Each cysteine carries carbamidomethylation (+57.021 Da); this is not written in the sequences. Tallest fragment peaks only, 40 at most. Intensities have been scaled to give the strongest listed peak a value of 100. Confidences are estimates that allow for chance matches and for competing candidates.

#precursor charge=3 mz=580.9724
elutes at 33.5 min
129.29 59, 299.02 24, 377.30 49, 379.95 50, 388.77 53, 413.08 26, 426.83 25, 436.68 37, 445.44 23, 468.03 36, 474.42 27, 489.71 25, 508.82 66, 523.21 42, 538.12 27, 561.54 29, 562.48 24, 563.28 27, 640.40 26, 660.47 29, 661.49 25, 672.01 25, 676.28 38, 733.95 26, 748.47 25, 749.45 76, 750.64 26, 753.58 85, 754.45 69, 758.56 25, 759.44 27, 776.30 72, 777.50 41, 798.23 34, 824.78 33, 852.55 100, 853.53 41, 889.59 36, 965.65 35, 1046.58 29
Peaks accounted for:
- 538.12: y4
- 776.30: y6
- 388.77: y6²⁺
- 889.59: y7
- 445.44: y7²⁺
- 523.21: y9²⁺
- 753.58: b9
- 377.30: b9²⁺
- 852.55: b10
- 426.83: b10²⁺
- 965.65: b11
- 489.71: b15³⁺
- 798.23: b16²⁺
- 129.29: y1-H2O
- 758.56: y6-H2O
- 759.44: y6-NH3
- 474.42: b11-H2O²⁺
- 853.53: b10 isotope
Candidate sequences: {"GTRAPAAAGVIHTDFEK": 0.90}
Modifications: none
Elemental formula: C76H121N23O24
Theoretical neutral mass: 1739.8955 Da
Error: -0.1 ppm
Residues the ladder does not order: G1-A8, H12-T13, D14-F15

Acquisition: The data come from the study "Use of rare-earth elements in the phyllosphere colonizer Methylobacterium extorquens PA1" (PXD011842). Taxonomy: Methylorubrum extorquens PA1. The digestion used trypsin. Mass spectrometer Orbitrap Fusion, fragmentation HCD. Expect fragment mass errors of up to 0.5 m/z.